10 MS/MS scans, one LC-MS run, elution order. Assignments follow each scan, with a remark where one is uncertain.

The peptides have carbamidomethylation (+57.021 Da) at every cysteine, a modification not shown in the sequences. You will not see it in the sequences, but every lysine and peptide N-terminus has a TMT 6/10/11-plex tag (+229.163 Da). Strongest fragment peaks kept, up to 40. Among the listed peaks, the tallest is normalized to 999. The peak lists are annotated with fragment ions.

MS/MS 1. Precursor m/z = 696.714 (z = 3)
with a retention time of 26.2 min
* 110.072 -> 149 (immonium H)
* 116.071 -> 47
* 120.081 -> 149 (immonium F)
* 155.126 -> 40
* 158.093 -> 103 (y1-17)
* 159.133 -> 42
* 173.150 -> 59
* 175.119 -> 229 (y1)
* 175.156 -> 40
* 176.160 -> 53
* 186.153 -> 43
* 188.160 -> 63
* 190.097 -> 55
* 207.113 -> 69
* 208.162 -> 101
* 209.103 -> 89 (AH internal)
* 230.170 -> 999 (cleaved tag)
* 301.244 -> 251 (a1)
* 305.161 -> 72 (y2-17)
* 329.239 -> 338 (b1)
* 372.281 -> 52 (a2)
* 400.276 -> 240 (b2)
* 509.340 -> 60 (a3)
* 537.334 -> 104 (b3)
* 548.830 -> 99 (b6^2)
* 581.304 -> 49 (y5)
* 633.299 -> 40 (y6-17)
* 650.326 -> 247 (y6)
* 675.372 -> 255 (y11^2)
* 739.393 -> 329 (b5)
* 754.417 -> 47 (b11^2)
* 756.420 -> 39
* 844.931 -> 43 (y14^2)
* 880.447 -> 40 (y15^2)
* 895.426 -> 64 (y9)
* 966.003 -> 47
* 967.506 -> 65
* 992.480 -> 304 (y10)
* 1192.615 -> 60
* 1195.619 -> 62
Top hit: VAHSDKPGSTS(-18.01)TASFR
How sure: 0.85

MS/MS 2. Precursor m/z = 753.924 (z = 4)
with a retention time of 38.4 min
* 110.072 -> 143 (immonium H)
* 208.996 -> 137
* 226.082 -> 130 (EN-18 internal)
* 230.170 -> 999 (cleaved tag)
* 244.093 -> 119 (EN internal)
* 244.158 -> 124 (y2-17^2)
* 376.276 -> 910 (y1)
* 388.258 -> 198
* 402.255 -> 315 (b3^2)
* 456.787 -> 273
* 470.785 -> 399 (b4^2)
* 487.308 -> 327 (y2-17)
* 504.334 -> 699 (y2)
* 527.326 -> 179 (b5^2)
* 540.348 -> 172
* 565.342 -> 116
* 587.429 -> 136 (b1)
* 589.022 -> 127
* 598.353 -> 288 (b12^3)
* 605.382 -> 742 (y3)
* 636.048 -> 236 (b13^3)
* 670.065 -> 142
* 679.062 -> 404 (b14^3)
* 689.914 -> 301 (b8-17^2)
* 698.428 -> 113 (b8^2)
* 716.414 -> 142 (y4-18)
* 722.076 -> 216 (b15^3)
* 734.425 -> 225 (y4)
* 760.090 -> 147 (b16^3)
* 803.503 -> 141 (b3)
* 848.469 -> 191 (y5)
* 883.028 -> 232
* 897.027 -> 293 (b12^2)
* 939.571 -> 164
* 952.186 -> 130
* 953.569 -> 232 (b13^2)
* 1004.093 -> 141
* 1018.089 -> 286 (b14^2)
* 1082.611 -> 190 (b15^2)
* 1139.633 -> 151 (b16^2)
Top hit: KSEHLSVRPQTALEENETQK as its M+1 isotope
How sure: 0.99

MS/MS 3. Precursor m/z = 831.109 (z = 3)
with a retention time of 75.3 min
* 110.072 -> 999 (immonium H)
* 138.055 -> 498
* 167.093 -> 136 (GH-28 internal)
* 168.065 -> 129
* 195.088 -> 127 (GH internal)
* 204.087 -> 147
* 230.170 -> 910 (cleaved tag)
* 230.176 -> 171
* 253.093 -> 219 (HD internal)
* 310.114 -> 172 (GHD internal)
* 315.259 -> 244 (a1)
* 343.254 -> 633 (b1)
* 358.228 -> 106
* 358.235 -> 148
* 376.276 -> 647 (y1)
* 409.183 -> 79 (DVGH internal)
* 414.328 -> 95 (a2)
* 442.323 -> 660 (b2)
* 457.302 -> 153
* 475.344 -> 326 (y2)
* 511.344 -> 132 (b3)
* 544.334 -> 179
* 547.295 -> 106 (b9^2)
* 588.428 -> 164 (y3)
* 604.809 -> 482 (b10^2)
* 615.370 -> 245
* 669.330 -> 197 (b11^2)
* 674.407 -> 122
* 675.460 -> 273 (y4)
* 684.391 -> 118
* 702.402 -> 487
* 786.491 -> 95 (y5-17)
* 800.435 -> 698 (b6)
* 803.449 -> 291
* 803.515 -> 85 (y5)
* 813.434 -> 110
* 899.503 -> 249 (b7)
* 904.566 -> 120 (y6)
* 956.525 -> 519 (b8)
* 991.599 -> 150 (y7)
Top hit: IVS(-18.01)SSDVGHDEYSTQSLVK
How sure: 0.70
Other possibilities: IVSS(-18.01)SDVGHDEYSTQSLVK, probability 0.10; IVSSS(-18.01)DVGHDEYSTQSLVK, probability 0.10

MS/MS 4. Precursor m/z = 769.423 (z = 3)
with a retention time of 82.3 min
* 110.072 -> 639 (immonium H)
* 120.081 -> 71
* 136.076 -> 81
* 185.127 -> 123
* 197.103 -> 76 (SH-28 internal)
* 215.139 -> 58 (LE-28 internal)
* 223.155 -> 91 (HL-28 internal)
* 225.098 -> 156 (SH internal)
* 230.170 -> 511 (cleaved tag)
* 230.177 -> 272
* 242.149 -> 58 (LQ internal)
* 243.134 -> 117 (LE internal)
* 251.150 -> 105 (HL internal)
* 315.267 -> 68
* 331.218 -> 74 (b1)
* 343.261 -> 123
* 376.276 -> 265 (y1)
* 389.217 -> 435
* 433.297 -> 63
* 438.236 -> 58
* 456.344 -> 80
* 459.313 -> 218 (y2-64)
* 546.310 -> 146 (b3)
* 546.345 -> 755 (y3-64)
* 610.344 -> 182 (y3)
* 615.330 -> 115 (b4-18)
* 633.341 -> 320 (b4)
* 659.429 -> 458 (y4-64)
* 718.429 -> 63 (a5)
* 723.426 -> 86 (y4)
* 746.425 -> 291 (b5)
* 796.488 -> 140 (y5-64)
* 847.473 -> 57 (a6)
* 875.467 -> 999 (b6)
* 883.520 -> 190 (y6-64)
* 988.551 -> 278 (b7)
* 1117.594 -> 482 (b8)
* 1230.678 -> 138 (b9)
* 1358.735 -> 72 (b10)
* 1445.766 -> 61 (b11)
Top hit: TSQSLEIELQSHLSM(+15.99)K as its M+1 isotope
How sure: 0.99

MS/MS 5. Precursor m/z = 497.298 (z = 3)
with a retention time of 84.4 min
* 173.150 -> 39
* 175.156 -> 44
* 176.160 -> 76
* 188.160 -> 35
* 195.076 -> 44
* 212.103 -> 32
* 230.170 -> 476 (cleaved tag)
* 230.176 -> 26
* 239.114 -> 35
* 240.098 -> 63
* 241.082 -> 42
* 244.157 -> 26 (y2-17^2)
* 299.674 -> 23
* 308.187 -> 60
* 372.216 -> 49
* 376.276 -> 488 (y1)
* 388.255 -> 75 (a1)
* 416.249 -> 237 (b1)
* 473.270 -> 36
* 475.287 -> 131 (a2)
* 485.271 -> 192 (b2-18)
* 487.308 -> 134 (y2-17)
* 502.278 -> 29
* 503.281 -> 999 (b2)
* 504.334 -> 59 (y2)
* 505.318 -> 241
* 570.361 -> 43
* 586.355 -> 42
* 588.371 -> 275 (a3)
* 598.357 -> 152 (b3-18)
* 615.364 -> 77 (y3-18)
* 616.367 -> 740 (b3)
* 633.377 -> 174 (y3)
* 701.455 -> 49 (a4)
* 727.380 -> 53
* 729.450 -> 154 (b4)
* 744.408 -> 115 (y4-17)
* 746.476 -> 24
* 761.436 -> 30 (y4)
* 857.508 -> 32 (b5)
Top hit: WSLLQQ(+0.98)QK
How sure: 0.65
Other possibilities: WSLLQQQ(+0.98)K, probability 0.35

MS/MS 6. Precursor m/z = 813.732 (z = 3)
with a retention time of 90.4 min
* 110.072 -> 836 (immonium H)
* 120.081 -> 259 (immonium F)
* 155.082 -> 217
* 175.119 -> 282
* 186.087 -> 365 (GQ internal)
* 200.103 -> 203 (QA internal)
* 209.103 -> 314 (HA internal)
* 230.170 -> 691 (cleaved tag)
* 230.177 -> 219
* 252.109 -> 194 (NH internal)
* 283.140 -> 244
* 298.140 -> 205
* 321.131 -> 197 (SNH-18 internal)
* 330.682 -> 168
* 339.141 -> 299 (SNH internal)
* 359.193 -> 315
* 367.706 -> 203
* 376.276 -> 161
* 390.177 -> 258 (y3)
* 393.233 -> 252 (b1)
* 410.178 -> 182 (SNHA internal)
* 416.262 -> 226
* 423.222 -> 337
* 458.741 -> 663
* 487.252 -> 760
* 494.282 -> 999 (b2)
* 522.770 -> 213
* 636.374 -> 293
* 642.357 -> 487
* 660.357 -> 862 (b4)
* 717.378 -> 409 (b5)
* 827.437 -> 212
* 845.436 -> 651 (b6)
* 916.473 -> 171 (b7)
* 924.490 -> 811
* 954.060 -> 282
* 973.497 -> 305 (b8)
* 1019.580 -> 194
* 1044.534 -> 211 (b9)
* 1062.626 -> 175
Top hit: YTPS(-18.01)GQAGAAASESLFVSNHAY
How sure: 0.40

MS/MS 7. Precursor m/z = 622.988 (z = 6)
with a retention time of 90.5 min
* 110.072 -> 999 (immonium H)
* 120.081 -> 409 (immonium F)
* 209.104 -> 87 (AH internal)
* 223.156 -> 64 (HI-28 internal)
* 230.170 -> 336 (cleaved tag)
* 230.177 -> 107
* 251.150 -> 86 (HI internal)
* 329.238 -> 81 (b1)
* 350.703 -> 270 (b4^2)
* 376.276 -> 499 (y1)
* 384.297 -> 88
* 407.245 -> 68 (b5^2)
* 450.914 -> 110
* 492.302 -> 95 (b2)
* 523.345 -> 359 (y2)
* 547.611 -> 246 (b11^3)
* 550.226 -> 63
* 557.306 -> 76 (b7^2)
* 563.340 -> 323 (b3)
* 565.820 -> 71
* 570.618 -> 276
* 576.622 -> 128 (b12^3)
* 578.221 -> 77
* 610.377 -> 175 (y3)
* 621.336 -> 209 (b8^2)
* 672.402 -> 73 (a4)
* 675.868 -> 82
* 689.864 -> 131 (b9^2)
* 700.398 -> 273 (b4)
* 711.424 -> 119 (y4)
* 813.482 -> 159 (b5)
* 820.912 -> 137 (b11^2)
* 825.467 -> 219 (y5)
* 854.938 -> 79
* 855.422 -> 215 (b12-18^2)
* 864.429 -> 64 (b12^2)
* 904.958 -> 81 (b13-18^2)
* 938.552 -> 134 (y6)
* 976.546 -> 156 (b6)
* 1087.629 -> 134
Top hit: VYAHIYHQHFDSVMQLQEEAHLNTSFK as its M+2 isotope
How sure: 0.98

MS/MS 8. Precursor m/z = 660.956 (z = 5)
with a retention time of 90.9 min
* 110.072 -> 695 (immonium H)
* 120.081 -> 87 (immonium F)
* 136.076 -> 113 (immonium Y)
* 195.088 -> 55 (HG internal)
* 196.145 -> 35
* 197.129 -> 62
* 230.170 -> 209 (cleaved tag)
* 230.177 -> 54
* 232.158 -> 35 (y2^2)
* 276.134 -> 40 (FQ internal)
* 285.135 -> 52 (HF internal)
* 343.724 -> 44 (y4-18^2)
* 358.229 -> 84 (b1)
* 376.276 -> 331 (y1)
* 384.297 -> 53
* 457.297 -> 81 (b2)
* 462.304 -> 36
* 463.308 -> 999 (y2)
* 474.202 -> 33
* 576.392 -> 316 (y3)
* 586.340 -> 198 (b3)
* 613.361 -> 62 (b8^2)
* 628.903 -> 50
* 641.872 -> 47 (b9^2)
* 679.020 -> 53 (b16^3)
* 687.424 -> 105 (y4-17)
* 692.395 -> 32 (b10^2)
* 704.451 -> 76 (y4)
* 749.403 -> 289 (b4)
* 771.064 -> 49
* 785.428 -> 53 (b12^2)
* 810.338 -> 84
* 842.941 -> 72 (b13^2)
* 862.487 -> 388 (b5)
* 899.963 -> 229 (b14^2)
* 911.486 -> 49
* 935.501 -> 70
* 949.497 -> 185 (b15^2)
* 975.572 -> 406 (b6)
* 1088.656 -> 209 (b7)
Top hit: QVEYLLIHGTADDNVHFQQSAQISK as its M+1 isotope
How sure: 0.99

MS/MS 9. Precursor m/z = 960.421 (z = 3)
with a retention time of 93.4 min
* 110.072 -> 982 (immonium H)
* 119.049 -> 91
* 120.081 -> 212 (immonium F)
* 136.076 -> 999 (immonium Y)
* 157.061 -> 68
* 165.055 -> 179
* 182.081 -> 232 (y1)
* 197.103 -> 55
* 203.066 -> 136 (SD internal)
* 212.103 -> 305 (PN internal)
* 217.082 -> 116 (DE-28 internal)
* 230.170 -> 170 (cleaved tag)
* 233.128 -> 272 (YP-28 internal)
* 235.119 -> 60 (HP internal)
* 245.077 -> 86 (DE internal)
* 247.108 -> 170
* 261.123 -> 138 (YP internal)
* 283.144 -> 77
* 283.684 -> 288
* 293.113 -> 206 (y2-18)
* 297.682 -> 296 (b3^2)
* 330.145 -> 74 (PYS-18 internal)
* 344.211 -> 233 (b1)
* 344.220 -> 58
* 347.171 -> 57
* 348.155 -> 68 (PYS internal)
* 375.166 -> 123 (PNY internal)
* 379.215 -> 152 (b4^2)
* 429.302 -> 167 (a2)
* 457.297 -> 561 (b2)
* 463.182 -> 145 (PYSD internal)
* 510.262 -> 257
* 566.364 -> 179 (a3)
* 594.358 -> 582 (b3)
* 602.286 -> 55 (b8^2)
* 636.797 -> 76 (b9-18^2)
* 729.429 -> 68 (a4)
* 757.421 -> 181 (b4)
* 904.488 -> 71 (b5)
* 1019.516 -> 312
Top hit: NLHYFN(-17.03)SDSFASHPNYPYSDEY
How sure: 0.35

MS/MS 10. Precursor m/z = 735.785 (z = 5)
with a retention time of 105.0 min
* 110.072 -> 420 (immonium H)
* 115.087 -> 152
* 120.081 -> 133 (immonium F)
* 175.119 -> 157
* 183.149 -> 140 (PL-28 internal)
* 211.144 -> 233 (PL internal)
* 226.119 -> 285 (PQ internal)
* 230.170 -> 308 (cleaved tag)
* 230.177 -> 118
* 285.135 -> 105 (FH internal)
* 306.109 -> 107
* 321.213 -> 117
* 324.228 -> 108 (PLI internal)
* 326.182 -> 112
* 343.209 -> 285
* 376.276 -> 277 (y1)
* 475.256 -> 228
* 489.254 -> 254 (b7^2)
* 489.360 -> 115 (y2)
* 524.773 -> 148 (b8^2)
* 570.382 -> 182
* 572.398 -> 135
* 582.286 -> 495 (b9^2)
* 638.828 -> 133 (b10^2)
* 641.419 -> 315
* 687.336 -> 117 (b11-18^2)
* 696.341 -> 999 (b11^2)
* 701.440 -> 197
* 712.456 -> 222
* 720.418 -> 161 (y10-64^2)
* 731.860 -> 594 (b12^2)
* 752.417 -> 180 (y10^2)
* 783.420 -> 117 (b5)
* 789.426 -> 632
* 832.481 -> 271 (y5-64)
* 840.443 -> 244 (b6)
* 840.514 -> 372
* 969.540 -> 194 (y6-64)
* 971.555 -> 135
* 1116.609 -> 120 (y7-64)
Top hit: EHSSLGHADLDALQQNPQPLIFHM(+15.99)EMLK as its M+1 isotope
How sure: 0.60
Other possibilities: EHSSLGHADLDALQQNPQPLIFHMEM(+15.99)LK as its M+1 isotope, probability 0.30

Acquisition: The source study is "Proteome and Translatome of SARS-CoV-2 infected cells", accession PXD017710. organism=Homo sapiens. The protease here was trypsin. Instrument: Q Exactive HF; fragmentation: HCD.